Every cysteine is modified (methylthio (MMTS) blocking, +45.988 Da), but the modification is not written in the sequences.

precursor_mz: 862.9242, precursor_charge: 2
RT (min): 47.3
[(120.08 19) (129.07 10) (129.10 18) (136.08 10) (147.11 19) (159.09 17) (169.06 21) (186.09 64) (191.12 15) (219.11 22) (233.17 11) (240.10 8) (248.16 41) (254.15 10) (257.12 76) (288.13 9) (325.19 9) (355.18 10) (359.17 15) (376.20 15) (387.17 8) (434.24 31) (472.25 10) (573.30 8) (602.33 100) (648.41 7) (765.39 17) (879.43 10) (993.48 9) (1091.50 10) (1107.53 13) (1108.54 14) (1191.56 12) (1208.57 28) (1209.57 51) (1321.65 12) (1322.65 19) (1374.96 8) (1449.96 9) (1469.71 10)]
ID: GQAFLTNNNYPAWTK [confident, 99%]
Modifications: none; Elemental formula: C79H113N21O23; Matched intensity: 77%; Cleavages seen: 12 of 14; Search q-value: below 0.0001; Measured neutral mass: 1723.834 Da; Order not fixed by the main ion series: G1-Q2, P11-A12
Explained peaks: y5 at 602.33, b3 at 257.12, b2 at 186.09, y2 at 248.16, y3 at 434.24, y10 at 1208.57, int AF at 219.11, b2-NH3 at 169.06, imm. F at 120.08, y1 at 147.11, y11 M+1 at 1322.65, y1-H2O at 129.10, y6 at 765.39, imm. W at 159.09, int AF-CO at 191.12, int AWT at 359.17, y9 M+1 at 1108.54, y9 at 1107.53, y11 at 1321.65, int PAW at 355.18, y7 at 879.43, imm. Y at 136.08, int WT at 288.13, y8 at 993.48, b3-NH3 at 240.10

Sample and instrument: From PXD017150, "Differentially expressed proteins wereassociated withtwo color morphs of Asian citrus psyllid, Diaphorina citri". Species of origin: Diaphorina citri. The study compares protein profiles of blue and non-blue (gray and yellow) color morphs of the Asian citrus psyllid, which differ in flight capacity and in how efficiently they transmit the Huanglongbing-associated bacterium. It also asks how infection with that bacterium changes the abundance of immunity-related proteins in each morph. For digestion, trypsin was used. Spectra were acquired on Q Exactive.